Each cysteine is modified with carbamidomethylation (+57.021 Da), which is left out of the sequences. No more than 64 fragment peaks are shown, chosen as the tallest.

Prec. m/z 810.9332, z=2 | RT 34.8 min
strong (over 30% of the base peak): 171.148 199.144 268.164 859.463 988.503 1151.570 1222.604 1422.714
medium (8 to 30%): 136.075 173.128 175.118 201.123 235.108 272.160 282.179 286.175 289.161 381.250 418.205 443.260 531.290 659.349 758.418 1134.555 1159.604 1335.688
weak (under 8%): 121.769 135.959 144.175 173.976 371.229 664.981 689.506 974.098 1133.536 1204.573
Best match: VVSIAYETVQLENR
Match confidence: 0.99
Alternative assignments: none found
Molecular formula: C71H117N19O24 | Calculated monoisotopic mass: 1619.8519 Da | Explained intensity: 88% | Order not shown by the fragments: none
Matched peaks:
136.075 Imm-Y
171.148 a2+
173.128 int SI-CO
175.118 y1+
199.144 b2+
201.123 int SI
235.108 int AY
268.164 b3-H2O+
272.160 int SIA
286.175 b3+
289.161 y2+
371.229 int VSIA
381.250 b4-H2O+
418.205 y3+
531.290 y4+
659.349 y5+
758.418 y6+
859.463 y7+
988.503 y8+
1151.570 y9+
1222.604 y10+
1335.688 y11+
1422.714 y12+

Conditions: The peptides result from digestion with trypsin. Spectra were acquired by HCD fragmentation; the instrument was Q Exactive HF.